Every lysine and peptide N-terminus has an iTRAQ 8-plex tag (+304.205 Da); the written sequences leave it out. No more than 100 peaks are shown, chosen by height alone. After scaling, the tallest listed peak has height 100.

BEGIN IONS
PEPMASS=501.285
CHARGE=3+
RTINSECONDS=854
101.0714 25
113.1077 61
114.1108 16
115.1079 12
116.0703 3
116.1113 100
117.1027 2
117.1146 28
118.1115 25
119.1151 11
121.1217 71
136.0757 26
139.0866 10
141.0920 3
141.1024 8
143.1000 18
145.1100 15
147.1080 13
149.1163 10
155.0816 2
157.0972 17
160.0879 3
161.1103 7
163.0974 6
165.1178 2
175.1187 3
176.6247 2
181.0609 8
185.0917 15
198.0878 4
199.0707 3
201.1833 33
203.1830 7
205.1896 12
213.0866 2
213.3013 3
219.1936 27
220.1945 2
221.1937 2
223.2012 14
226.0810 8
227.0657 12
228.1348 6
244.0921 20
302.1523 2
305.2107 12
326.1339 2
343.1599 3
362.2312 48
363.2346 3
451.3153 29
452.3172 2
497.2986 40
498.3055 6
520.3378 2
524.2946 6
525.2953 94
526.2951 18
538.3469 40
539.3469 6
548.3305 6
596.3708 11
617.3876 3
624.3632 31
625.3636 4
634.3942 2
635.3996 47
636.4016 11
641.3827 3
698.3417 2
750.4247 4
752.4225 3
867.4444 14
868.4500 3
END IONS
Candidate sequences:
#1 GYVQDPSK - 99%
Mods: only the fixed ones
Elemental formula: C53[13C]14H108N16[15N]2O20
Bond coverage: 7 of 7
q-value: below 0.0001
Organism: Acanthochromis polyacanthus
Observed mass: 1500.833 Da
Order not fixed by the main ion series: none
Peak assignments:
116.1113: tag reporter
525.2953: b2
121.1217: tag reporter
113.1077: tag reporter
362.2312: b1
635.3996: y3
538.3469: y2
497.2986: a2
624.3632: b3
451.3153: y1
117.1146: tag reporter
136.0757: imm. Y
101.0714: imm. Q
118.1115: tag reporter
244.0921: internal QD
526.2951: b2 isotope
157.0972: internal PS-CO
114.1108: tag reporter
185.0917: internal PS
867.4444: b5
305.2107: tag ion
115.1079: tag reporter
636.4016: y3 isotope
596.3708: a3
119.1151: tag reporter
539.3469: y2 isotope
498.3055: a2 isotope
228.1348: internal VQ
625.3636: b3 isotope
750.4247: y4
343.1599: internal VQD
752.4225: b4
363.2346: b1 isotope
868.4500: b5 isotope
617.3876: y3-H2O
452.3172: y1 isotope
213.0866: internal DP
520.3378: y2-H2O
117.1027: tag reporter

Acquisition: Taxonomy: Acanthochromis polyacanthus. The study examines how elevated CO2 (short-term, long-term developmental and inter-generational exposure) affects the brain proteome of 5-week-old juvenile spiny damselfish whose parents were either behaviourally sensitive or tolerant to elevated CO2. Pools of three brains per treatment and parental phenotype were labelled with iTRAQ 8-plex, giving two experiments (two family lines) each mixing four CO2 treatments for two parental phenotypes. Conditions of this sample: material: whole brain; time: juvenile, 5 weeks old; extract: protein, tryptic peptides, SCX fractionated; mixed channels: control and elevated CO2 (short-term, long-term, inter-generational) for sensitive and tolerant parental phenotypes. Proteolytic enzyme: trypsin. Spectrometer: Q Exactive HF.